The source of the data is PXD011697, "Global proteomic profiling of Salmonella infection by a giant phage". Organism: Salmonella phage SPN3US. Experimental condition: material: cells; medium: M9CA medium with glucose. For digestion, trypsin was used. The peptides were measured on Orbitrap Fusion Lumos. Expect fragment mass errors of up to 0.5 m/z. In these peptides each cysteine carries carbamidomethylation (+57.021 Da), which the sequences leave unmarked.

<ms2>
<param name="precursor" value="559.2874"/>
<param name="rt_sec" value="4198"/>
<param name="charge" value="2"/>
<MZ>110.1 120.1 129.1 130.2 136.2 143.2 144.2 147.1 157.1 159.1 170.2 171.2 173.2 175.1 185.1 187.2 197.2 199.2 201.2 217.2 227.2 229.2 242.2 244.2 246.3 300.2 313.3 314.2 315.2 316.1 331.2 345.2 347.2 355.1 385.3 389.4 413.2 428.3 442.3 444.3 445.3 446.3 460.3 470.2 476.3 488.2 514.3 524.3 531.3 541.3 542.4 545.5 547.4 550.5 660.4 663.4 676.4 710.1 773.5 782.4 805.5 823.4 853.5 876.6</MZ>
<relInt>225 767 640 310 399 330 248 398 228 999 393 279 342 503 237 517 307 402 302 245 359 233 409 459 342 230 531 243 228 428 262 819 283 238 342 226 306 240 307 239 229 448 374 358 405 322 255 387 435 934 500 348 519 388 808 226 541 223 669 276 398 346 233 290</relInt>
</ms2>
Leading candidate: [Delta:H(2)C(2)]-SKGM[Oxidation]TEPVAR (moderate); else VAAAFPGDVDR (very low)
The evidence is split between these peptides.
Measured neutral mass: 1116.560 Da
Labelled peaks, taking the likeliest candidate: y1-H2O 157.1, y1 175.1, y2-NH3 229.2, b2 242.2, y2 246.3, y3 345.2, b4-H2O 428.3, y4 442.3, b4 446.3, b5 547.4, parent-H2O 2+ 550.5, b6 676.4, b7 773.5, y8 876.6